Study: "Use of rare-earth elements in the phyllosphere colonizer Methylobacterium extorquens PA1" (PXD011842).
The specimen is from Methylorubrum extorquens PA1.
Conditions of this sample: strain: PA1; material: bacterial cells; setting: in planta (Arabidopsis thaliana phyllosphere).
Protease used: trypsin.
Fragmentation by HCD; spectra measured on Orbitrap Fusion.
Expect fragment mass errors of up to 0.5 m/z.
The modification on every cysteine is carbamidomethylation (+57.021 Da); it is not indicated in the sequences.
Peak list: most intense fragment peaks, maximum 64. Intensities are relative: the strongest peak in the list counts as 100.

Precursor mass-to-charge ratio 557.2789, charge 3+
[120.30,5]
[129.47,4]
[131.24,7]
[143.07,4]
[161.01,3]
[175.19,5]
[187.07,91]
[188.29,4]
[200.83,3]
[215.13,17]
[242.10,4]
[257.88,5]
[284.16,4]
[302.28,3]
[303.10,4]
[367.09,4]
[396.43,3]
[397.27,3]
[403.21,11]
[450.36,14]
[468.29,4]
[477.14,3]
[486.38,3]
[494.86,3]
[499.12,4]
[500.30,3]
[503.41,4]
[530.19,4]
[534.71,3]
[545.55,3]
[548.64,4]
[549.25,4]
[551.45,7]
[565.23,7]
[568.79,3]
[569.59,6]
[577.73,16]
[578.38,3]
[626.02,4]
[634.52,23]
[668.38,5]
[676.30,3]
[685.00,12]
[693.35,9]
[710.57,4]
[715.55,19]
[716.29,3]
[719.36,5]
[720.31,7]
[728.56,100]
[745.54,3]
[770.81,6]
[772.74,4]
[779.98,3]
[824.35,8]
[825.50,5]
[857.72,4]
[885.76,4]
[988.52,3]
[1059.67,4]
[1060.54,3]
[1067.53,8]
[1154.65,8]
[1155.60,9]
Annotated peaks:
- y1, 175.19
- y3, 303.10
- y4, 450.36
- y5, 565.23
- y6, 693.35
- y7, 824.35
- y8^2+, 477.14
- y9, 1067.53
- y10, 1154.65
- y10^2+, 577.73
- y11^2+, 634.52
- y12^2+, 685.00
- y13^2+, 728.56
- b2, 215.13
- b4, 403.21
- b3-18, 284.16
- a2, 187.07
- y7 iso1, 825.50
First choice: TLSTISNEMKDFAGR - very high, 99%
Modifications: none | Molecular formula: C70H116N20O25S | Precursor mass error: +0.4 ppm | Bonds covered: 12 of 14 | Precursor neutral mass: 1668.815 Da